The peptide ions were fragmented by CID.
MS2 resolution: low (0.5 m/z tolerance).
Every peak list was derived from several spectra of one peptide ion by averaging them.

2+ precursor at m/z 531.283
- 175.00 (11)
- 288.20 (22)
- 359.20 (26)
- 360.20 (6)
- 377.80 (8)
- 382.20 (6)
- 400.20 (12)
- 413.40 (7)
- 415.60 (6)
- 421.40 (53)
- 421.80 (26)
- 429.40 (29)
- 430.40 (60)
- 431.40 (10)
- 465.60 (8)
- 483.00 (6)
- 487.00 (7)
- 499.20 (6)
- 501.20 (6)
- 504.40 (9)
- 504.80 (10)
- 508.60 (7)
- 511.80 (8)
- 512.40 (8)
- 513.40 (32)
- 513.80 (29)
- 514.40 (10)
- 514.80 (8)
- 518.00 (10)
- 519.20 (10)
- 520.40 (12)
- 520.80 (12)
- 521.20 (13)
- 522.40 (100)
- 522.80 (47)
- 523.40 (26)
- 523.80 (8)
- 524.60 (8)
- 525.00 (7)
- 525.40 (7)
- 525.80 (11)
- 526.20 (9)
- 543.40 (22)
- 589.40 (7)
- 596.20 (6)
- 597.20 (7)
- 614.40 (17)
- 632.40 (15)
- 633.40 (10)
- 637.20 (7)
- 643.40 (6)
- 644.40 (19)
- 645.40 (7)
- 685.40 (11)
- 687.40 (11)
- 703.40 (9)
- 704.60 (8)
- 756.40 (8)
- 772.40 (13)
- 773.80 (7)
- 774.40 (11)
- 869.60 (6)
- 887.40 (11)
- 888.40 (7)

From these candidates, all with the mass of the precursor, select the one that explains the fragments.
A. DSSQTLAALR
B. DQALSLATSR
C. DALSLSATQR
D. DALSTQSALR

Best fit: A
The number of matched b and y ions is 12 for A, 3 for B, 3 for C and 7 for D.

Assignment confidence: almost certain, 99%
Peak assignments:
- a2 or y1, 175.00
- y2, 288.20
- y3, 359.20
- y3 isotope, 360.20
- b4-H2O, 400.20
- y8-H2O++, 421.40
- y4 or y8++, 430.40
- b5-H2O, 501.20
- prec-H2O++, 522.40
- y5, 543.40
- b6, 632.40
- y6, 644.40
- y6 isotope, 645.40
- b7-H2O, 685.40
- b7, 703.40
- b8-H2O, 756.40
- y7, 772.40
- b8, 774.40
- b9, 887.40
- b9 isotope, 888.40